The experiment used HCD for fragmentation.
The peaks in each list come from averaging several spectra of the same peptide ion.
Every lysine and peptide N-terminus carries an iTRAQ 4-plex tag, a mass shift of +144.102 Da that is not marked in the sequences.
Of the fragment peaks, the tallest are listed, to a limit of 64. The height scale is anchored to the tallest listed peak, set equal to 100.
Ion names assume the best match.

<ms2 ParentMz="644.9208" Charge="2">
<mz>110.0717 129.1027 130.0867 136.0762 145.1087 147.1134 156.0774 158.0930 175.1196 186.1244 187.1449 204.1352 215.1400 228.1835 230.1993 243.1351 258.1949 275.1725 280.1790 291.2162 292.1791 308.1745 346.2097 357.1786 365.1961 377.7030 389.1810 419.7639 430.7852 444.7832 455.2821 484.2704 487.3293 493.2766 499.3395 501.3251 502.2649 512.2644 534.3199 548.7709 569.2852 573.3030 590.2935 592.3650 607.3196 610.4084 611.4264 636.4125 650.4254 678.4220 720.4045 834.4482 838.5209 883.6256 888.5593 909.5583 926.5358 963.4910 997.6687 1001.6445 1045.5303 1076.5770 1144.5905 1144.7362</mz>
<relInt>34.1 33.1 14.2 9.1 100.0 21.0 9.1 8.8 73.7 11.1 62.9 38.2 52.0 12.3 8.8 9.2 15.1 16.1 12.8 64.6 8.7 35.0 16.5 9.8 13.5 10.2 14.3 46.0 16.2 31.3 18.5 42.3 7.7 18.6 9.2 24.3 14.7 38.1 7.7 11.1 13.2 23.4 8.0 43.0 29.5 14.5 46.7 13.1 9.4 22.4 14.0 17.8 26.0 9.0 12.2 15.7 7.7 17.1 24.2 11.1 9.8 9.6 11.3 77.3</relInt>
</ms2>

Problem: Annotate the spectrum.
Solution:
m/z 175.1196: y1 +R
m/z 611.4264: y5
m/z 883.6256: y6 +K
m/z 997.6687: y7 +N
m/z 499.3395: y7^2
m/z 292.1791: b1 +F
m/z 678.4220: b3 +NK
m/z 888.5593: b5 +PI
m/z 444.7832: b5^2
m/z 1001.6445: b6 +I
m/z 501.3251: b6^2
m/z 158.0930: y1-17
m/z 650.4254: a3
m/z 636.4125: prec-17^2
m/z 145.1087: tag ion

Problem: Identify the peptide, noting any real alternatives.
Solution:
#1 FNKPIIIR - confident, 99%

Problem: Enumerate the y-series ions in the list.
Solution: y1, y5, y6 and y7.

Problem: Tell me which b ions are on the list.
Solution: b1, b3, b5 and b6.